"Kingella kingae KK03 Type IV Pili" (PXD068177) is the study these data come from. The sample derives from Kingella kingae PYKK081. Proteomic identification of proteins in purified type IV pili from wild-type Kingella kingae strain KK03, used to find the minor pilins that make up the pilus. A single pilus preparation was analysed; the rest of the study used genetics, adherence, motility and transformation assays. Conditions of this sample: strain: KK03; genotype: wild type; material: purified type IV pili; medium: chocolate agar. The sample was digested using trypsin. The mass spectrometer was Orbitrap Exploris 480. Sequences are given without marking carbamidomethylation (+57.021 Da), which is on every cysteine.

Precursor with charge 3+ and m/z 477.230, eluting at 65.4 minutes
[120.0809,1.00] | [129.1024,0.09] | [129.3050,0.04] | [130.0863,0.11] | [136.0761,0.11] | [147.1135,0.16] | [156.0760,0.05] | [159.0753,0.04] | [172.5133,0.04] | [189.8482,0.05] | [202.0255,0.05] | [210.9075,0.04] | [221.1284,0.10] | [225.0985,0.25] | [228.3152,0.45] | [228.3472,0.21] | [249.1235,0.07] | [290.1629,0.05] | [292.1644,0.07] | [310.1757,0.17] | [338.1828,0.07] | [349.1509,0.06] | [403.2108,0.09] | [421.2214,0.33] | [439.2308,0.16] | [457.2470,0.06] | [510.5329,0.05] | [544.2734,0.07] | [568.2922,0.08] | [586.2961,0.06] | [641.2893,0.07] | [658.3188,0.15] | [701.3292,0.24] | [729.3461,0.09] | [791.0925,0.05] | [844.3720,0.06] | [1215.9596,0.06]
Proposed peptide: HSLTFDANSFYK
Probability correct: 0.99
Modifications: none | Elemental formula: C66H92N16O20 | Theoretical neutral mass: 1428.6674 Da | Bond coverage: 10 of 11 | Measured neutral mass: 1428.668 Da
Interpreted peaks: 120.0809 = imm F, 129.1024 = y1-H2O, 130.0863 = y1-NH3, 136.0761 = imm Y, 147.1135 = y1, 221.1284 = int(TF-CO), 225.0985 = b2, 249.1235 = int(TF), 292.1644 = y2-H2O, 310.1757 = y2, 338.1828 = b3, 349.1509 = int(NSF), 421.2214 = b4-H2O, 439.2308 = b4, 457.2470 = y3, 544.2734 = y4, 568.2922 = b5-H2O, 586.2961 = b5, 641.2893 = y5-NH3, 658.3188 = y5, 701.3292 = b6, 729.3461 = y6, 844.3720 = y7